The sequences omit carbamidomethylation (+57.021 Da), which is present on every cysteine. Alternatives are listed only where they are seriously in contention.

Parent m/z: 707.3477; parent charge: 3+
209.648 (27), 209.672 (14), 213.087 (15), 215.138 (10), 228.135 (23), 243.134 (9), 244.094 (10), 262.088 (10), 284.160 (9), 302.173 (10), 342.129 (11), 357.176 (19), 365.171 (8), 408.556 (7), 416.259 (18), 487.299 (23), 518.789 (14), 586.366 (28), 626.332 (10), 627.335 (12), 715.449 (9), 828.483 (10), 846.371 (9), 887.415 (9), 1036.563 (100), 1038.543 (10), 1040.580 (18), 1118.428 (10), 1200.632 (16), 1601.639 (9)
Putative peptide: IAVDAM[Oxidation]GGDYAPDEIVAGAIR 0.90
Modified residues: oxidation on M6
Monoisotopic mass: 2119.0256 Da
Intensity explained: 32%
From protein: Phosphate acyltransferase (plsX, B1XPH6)
Neutral mass: 2119.021 Da
Residues whose order the peaks leave open: I1-D9, Y10-A11, P12-D13, E14-I15, G18-R21
Ion assignments: 228.135 is int VAG, 342.129 is int PDE, 357.176 is int AVDA, 416.259 is y4, 487.299 is y5, 586.366 is y6, 828.483 is y8, 846.371 is b9, 1040.580 is y10

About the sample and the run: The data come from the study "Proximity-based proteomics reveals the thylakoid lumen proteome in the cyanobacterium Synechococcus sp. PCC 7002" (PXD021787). The study covers Synechococcus sp. and Picosynechococcus sp. PCC 7002. The sample: strain: PCC 7002; material: cells; medium: A+ medium, 37 °C, continuous light; treatment: biotin-phenol 2.5 mM 30 min then H2O2 10 mM 1 min (APEX2 labelling); extract: streptavidin enrichment of biotinylated proteins, on-bead trypsin digest. Enzymatic digestion was performed using trypsin. The mass spectrometer was Q Exactive HF-X. Fragment peaks have been charge-reduced to 1+ wherever their charge could be determined.